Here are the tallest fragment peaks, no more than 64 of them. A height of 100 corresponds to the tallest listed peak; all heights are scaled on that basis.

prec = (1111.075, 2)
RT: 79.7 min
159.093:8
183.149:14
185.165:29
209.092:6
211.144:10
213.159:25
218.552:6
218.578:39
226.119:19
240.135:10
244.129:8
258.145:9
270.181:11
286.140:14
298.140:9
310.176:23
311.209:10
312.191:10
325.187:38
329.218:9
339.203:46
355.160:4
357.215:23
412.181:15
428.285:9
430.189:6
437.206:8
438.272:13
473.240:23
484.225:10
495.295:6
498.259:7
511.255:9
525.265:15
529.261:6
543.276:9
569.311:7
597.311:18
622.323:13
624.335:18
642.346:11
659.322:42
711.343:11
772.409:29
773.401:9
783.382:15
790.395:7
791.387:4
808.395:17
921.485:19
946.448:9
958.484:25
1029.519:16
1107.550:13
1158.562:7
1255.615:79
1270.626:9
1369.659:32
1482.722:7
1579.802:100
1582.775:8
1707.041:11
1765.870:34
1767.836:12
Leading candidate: VLGSVGEPINPEAWLWYYK, 99%
Modified residues: none
Molecular formula: C108H153N23O28
Bonds covered: 14 of 18
From protein: Acetyl-coenzyme A synthetase (AcCoAS, Q9VP61)
Organism: Drosophila melanogaster
Precursor neutral mass: 2220.135 Da
Residues the ladder does not order: V1-L2, G6-E7, P8-I9, Y18-K19
Labelled peaks:
- imm W, 159.093
- internal-PI-28, 183.149
- a2, 185.165
- internal-PI, 211.144
- b2, 213.159
- internal-GSV-18, 226.119
- internal-LGS-18, 240.135
- internal-GSV, 244.129
- internal-LGS, 258.145
- b3, 270.181
- internal-VGE, 286.140
- internal-PEA, 298.140
- y2, 310.176
- internal-PIN, 325.187
- a4, 329.218
- b4-18, 339.203
- b4, 357.215
- internal-NPEA, 412.181
- b5-18, 438.272
- y3, 473.240
- b6-18, 495.295
- internal-PINPEA, 622.323
- b7-18, 624.335
- b7, 642.346
- y4, 659.322
- y5, 772.409
- internal-PEAWLW, 783.382
- y12^2, 790.395
- y6, 958.484
- y7, 1029.519
- y8, 1158.562
- y9, 1255.615
- y10, 1369.659
- y12, 1579.802
- y14, 1765.870

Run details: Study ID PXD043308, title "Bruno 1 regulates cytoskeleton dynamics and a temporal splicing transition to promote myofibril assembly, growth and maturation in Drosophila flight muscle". Species of origin: Drosophila melanogaster. Conditions of this sample: material: flight muscle. Digestion protease: trypsin. Acquired on Q Exactive HF with HCD.